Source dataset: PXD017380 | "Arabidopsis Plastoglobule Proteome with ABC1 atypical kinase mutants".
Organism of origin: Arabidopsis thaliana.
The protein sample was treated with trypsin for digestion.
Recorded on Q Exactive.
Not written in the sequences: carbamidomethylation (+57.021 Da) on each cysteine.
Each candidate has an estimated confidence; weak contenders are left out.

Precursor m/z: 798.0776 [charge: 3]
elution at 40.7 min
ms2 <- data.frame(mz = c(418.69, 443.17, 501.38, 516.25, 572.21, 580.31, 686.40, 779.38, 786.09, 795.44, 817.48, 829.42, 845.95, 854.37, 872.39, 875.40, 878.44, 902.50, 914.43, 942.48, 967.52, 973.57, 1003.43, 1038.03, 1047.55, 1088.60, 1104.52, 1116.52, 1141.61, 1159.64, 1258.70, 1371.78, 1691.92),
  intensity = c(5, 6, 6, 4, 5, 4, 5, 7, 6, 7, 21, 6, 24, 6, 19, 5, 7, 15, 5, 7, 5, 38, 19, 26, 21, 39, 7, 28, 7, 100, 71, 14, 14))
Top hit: QMAEEITSMLVADGVSNDKLLK
Confidence: 90%
Not ruled out: n/a
Monoisotopic mass: 2391.2025 Da
Mass error: +3.5 ppm
Backbone bonds with an ion: 10 of 21
From protein: F9L1.8 protein (FNRL, Q9XI55)
Protein positions: 272-293
Species: Arabidopsis thaliana
Neutral mass: 2391.211 Da
Peaks accounted for:
y4 501.38
y7 817.48
y9 973.57
y10 1088.60
y11 1159.64
y11²⁺ 580.31
y12 1258.70
y13 1371.78
y13²⁺ 686.40
y15²⁺ 795.44
y16²⁺ 845.95
y17²⁺ 902.50
y11-H2O 1141.61
b4-NH3 443.17
b5-NH3 572.21
b8-H2O 872.39
b9-H2O 1003.43
b10-H2O 1116.52